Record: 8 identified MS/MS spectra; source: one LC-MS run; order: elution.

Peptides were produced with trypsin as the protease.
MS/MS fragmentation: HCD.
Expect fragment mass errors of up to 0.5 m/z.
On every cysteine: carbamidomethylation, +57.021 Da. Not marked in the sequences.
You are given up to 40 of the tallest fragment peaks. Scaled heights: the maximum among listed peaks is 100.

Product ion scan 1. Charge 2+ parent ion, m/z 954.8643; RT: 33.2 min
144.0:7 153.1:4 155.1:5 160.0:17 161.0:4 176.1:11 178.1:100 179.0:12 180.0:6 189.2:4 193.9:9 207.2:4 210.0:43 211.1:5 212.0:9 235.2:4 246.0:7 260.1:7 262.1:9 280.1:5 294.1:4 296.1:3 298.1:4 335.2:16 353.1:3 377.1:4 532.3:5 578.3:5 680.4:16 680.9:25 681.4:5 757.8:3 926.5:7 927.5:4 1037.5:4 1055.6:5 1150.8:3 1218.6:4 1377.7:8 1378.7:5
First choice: FSCHCYQGYQGADCR
Posterior probability: 0.90
Calculated monoisotopic mass: 1907.7138 Da
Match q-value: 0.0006
Fragment annotation: [(680.4, "y11-H2O^2"), (335.2, "y2"), (1377.7, "y11"), (926.5, "y8"), (532.3, "b4"), (1378.7, "y11 isotope"), (578.3, "y5"), (927.5, "y8 isotope"), (235.2, "b2"), (1037.5, "y9-NH3"), (207.2, "a2"), (377.1, "b3-H2O"), (757.8, "y12^2")]

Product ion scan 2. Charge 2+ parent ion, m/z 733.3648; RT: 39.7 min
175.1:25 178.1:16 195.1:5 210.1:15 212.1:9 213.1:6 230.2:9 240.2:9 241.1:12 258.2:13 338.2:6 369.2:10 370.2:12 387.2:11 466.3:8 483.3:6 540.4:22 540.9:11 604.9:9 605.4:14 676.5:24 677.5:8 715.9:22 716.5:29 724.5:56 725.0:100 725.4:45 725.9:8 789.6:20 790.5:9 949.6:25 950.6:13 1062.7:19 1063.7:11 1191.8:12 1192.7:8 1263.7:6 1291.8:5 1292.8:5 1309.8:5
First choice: QEELCLARQYR
Posterior probability: 0.99
Calculated monoisotopic mass: 1464.7143 Da
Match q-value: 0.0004
Fragment annotation: [(724.5, "precursor-H2O^2"), (175.1, "y1"), (949.6, "y7-NH3"), (676.5, "y5-NH3"), (540.4, "y8^2"), (789.6, "y6-NH3"), (1062.7, "y8-NH3"), (950.6, "y7-NH3 isotope"), (258.2, "b2"), (370.2, "b3-NH3"), (241.1, "b2-NH3"), (1191.8, "y9-NH3"), (387.2, "b3"), (1063.7, "y8-NH3 isotope"), (369.2, "b3-H2O"), (604.9, "y9^2"), (240.2, "b2-H2O"), (230.2, "a2"), (790.5, "y6-NH3 isotope"), (466.3, "y3"), (1192.7, "y9-NH3 isotope"), (677.5, "y5-NH3 isotope"), (483.3, "b4-NH3"), (338.2, "y2"), (1263.7, "a10"), (1291.8, "b10"), (1292.8, "b10 isotope")]

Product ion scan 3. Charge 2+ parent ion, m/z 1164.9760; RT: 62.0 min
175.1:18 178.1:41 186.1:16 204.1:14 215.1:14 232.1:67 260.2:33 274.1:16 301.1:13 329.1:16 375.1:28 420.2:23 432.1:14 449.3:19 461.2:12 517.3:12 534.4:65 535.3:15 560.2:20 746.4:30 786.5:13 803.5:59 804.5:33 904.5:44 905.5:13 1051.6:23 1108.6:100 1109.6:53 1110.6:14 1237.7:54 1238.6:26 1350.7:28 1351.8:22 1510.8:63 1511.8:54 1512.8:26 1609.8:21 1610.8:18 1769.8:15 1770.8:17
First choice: CVDGQCVCLEGFTGPDCAQR
Posterior probability: 0.99
Calculated monoisotopic mass: 2327.9392 Da
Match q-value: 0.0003
Fragment annotation: [(1108.6, "y10"), (232.1, "a2"), (534.4, "y4"), (1510.8, "y13"), (803.5, "y7"), (1237.7, "y11"), (1511.8, "y13 isotope"), (1109.6, "y10 isotope"), (904.5, "y8"), (804.5, "y7 isotope"), (260.2, "b2"), (746.4, "y6"), (375.1, "b3"), (1350.7, "y12"), (1238.6, "y11 isotope"), (1051.6, "y9"), (1351.8, "y12 isotope"), (1609.8, "y14"), (560.2, "b5"), (175.1, "y1"), (1610.8, "y14 isotope"), (1770.8, "y15 isotope"), (1769.8, "y15"), (535.3, "y4 isotope"), (432.1, "b4"), (905.5, "y8 isotope"), (786.5, "y7-NH3"), (517.3, "y4-NH3")]

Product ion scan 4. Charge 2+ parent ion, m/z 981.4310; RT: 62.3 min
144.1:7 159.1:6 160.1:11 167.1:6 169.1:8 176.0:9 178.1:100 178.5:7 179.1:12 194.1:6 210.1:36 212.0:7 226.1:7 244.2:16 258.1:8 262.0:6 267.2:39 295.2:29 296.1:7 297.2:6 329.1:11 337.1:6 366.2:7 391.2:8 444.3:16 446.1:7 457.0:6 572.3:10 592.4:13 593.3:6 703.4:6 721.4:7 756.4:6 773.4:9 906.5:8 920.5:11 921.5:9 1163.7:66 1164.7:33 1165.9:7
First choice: FFASSCVPCADQSNFPK
Posterior probability: 0.90
Calculated monoisotopic mass: 1960.8448 Da
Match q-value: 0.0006
Fragment annotation: [(1163.7, "y10"), (267.2, "a2"), (1164.7, "y10 isotope"), (295.2, "b2"), (244.2, "y2"), (592.4, "y5"), (391.2, "y3"), (906.5, "y8"), (366.2, "b3"), (226.1, "y2-H2O"), (703.4, "y6-NH3"), (593.3, "y5 isotope")]

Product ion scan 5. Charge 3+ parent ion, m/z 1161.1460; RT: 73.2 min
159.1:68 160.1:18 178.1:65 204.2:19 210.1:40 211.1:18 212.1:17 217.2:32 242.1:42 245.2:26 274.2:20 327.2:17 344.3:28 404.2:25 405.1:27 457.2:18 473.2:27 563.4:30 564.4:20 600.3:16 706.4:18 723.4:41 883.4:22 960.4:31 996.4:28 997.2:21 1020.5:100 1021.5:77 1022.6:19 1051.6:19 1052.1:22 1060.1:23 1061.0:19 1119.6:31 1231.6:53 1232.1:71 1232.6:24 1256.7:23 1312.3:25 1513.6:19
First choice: LQSGAWGCCPFVQAVCCEDHVHCCPSGFR
Posterior probability: 0.90
Calculated monoisotopic mass: 3480.4137 Da
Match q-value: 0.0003
Fragment annotation: [(1020.5, "y8 or b9"), (159.1, "W immonium"), (1231.6, "y20^2 or b21^2"), (242.1, "b2"), (723.4, "y6"), (1119.6, "y9"), (960.4, "y15^2"), (563.4, "y5"), (1256.7, "y10"), (1060.1, "y17^2"), (1052.1, "y26^3"), (883.4, "y7"), (1513.6, "y24^2"), (457.2, "b5"), (706.4, "y6-NH3")]

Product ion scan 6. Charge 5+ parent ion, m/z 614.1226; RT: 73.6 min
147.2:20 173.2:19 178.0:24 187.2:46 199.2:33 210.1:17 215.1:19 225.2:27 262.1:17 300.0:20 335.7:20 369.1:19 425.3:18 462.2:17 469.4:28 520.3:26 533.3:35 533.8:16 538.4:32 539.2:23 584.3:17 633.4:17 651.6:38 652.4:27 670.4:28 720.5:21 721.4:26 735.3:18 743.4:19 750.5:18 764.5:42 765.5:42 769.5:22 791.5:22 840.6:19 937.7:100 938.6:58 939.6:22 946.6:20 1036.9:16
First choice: LLSHSLLVTLACHHPSDFTPAVHASLDK
Posterior probability: 0.99
Calculated monoisotopic mass: 3065.5757 Da
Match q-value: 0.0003
Fragment annotation: [(937.7, "y9"), (938.6, "y9 isotope"), (764.5, "b7"), (651.6, "b6"), (533.3, "y5"), (199.2, "a2"), (538.4, "b5"), (469.4, "y9^2"), (670.4, "y6"), (520.3, "b5-H2O or y10^2"), (769.5, "y7"), (335.7, "y6^2"), (147.2, "y1"), (946.6, "b9-H2O"), (840.6, "y8"), (462.2, "y4"), (262.1, "y2"), (633.4, "b6-H2O")]

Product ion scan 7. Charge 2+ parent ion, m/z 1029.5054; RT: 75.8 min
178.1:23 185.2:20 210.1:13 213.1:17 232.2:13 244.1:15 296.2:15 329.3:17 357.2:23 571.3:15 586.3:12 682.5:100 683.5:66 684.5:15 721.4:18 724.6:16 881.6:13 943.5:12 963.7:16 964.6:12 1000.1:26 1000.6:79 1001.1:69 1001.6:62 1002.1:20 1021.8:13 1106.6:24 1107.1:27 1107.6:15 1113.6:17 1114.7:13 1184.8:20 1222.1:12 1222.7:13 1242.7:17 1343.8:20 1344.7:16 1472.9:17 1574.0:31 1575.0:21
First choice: LQDKTETELFESYIEGR
Posterior probability: 0.99
Calculated monoisotopic mass: 2056.9953 Da
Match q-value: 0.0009
Fragment annotation: [(1000.6, "y8"), (1574.0, "y13"), (357.2, "b3"), (1575.0, "y13 isotope"), (1343.8, "y11"), (1472.9, "y12"), (329.3, "a3"), (1113.6, "y9"), (1242.7, "y10"), (724.6, "y6"), (1344.7, "y11 isotope"), (1114.7, "y9 isotope"), (232.2, "y2"), (586.3, "b5")]

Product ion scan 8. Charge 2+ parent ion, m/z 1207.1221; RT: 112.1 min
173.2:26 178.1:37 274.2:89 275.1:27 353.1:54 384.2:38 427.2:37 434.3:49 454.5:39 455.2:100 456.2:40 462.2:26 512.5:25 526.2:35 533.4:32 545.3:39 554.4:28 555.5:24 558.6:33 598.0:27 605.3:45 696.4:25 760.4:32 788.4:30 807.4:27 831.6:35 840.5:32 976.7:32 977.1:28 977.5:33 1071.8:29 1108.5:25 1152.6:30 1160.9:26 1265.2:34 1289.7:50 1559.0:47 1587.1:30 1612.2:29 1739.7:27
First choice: EGSPLEDVALLEALSEVVQGTEK
Posterior probability: 0.90
Calculated monoisotopic mass: 2412.2272 Da
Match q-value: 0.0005
Fragment annotation: [(274.2, "b3"), (353.1, "b4-H2O"), (1289.7, "y12"), (434.3, "y4"), (976.7, "y9"), (760.4, "y7"), (1587.1, "y15"), (1071.8, "y10-H2O"), (1160.9, "y11")]